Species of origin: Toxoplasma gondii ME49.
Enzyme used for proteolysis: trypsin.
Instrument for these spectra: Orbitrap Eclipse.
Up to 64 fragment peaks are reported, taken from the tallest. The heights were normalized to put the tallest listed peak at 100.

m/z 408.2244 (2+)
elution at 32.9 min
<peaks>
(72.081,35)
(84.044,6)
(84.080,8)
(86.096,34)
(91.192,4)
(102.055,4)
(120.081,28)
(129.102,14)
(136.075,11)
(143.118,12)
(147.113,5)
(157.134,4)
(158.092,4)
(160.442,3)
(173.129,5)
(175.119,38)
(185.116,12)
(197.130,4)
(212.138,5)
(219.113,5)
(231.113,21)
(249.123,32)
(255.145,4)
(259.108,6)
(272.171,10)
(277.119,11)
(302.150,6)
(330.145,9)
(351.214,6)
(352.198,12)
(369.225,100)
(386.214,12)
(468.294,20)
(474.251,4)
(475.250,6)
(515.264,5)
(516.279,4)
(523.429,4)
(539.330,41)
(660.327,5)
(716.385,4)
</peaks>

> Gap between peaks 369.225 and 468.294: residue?
For a gap of 99.069, the match is valine (V), with residue mass 99.068.

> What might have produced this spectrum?
EFAVPPR, probability 0.99

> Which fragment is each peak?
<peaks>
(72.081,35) imm. V
(84.044,6) imm. E-H2O
(84.080,8) ?
(86.096,34) ?
(91.192,4) ?
(102.055,4) a1
(120.081,28) imm. F
(129.102,14) ?
(136.075,11) ?
(143.118,12) ?
(147.113,5) ?
(157.134,4) ?
(158.092,4) y1-NH3
(160.442,3) ?
(173.129,5) ?
(175.119,38) y1
(185.116,12) ?
(197.130,4) int(VP)
(212.138,5) ?
(219.113,5) int(FA)
(231.113,21) ?
(249.123,32) a2
(255.145,4) y2-NH3
(259.108,6) b2-H2O
(272.171,10) y2
(277.119,11) b2
(302.150,6) ?
(330.145,9) b3-H2O
(351.214,6) y3-H2O
(352.198,12) y3-NH3
(369.225,100) y3
(386.214,12) ?
(468.294,20) y4
(474.251,4) ?
(475.250,6) ?
(515.264,5) ?
(516.279,4) ?
(523.429,4) ?
(539.330,41) y5
(660.327,5) ?
(716.385,4) ?
</peaks>

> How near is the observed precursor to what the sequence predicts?
By calculation the m/z is 408.2241, which means an error of +0.6 ppm.